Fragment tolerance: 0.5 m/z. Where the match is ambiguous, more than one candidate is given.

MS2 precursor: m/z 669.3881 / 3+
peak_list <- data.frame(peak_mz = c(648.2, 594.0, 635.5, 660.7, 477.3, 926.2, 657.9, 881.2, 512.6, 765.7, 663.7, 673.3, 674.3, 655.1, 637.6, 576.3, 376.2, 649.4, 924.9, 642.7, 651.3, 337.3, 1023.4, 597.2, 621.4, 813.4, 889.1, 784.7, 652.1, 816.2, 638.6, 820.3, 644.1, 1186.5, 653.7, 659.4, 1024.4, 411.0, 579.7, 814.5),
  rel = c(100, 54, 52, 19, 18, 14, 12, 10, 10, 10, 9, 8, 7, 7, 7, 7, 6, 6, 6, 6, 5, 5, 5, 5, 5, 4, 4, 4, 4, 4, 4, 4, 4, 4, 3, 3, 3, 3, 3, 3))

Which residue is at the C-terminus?
It is lysine (K).

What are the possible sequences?
1. [TMT6plex]-RPATASPLYM[Oxidation]PVTK[TMT6plex] (99%)

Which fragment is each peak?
[(594.0, "b9 2+"), (477.3, "y2"), (512.6, "b8 2+"), (765.7, "b12 2+"), (663.7, "parent-H2O 3+"), (673.3, "y4"), (576.3, "y3"), (376.2, "y1"), (337.3, "y4 2+"), (1023.4, "b8"), (597.2, "y8 2+"), (813.4, "b6"), (820.3, "y5"), (1186.5, "b9"), (1024.4, "b8 13C")]